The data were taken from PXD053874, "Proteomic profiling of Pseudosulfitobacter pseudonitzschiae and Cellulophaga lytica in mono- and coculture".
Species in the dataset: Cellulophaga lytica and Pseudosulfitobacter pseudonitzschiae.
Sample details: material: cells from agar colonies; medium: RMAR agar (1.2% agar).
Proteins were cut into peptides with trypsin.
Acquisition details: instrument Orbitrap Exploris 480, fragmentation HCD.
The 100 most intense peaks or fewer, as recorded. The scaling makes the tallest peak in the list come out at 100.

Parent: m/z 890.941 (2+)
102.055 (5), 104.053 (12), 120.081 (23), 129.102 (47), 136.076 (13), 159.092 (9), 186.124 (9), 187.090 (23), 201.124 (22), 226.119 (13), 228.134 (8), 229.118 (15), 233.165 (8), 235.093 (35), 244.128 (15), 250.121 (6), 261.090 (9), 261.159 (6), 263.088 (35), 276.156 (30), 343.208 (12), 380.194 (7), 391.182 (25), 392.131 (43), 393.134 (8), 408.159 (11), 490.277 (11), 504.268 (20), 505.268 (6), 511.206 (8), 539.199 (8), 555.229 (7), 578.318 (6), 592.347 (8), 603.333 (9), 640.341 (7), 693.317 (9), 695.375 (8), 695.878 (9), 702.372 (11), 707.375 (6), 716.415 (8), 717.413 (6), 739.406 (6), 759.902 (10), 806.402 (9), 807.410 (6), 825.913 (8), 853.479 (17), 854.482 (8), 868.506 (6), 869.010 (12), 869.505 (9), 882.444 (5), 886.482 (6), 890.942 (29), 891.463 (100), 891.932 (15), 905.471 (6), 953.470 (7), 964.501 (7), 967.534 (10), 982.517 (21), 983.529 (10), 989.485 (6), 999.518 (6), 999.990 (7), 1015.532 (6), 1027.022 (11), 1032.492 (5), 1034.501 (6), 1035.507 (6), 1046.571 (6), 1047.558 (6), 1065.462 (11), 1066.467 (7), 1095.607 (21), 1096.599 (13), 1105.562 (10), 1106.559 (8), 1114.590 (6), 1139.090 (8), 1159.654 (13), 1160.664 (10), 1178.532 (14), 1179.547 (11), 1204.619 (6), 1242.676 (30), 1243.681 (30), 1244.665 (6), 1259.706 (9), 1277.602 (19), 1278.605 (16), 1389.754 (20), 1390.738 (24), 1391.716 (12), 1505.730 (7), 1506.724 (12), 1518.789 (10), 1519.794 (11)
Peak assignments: 276.156 [y2 +KE], 391.182 [y3 +D], 504.268 [y4 +L], 603.333 [y5 +V], 716.415 [y6 +L], 853.479 [y7 +H], 982.517 [y8 +E], 1095.607 [y9 +I], 1242.676 [y10 +F], 1389.754 [y11 +F], 695.375 [y11^2], 1518.789 [y12 +E], 759.902 [y12^2], 263.088 [b2 +MM], 392.131 [b3 +E], 539.199 [b4 +F], 1065.462 [b8], 1178.532 [b9 +L], 1277.602 [b10 +V], 1505.730 [b12 +LD], 964.501 [y8-18], 235.093 [a2], 511.206 [a4], 890.942 [precursor^2], 233.165 [internal FI-28], 244.128 [internal DK], 261.090 [internal ME], 261.159 [internal FI], 380.194 [internal IEH], 408.159 [internal MEF], 555.229 [internal MEFF], 102.055 [immonium E], 104.053 [immonium M], 120.081 [immonium F], 393.134 [b3 iso1], 505.268 [y4 iso1], 695.878 [y11^2 iso1], 717.413 [y6 iso1], 854.482 [y7 iso1], 983.529 [y8 iso1], 1066.467 [b8 iso1], 1243.681 [y10 iso1], 1278.605 [b10 iso1], 1506.724 [b12 iso1], 1519.794 [y12 iso1]
Candidates:
1) MMEFFIEHLVLDKE: 99%
PTMs: none
Chemical formula: C82H125N17O23S2
Calculated mass: 1779.8576 Da
Matched intensity: 51%
Bond coverage: 11 of 13
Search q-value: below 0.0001
From protein: Dipeptidyl-peptidase IV (Celly_3275, F0RF75)
Precursor neutral mass: 1779.867 Da
Order not fixed by the main ion series: K13-E14
Likely co-fragmented peptide: DLINYFDEGDVMVLNNTKVFPAR/3 at m/z 890.78, with 229.118 [b2], 343.208 [y3], 490.277 [y4], 1046.571 [y9], 1159.654 [y10]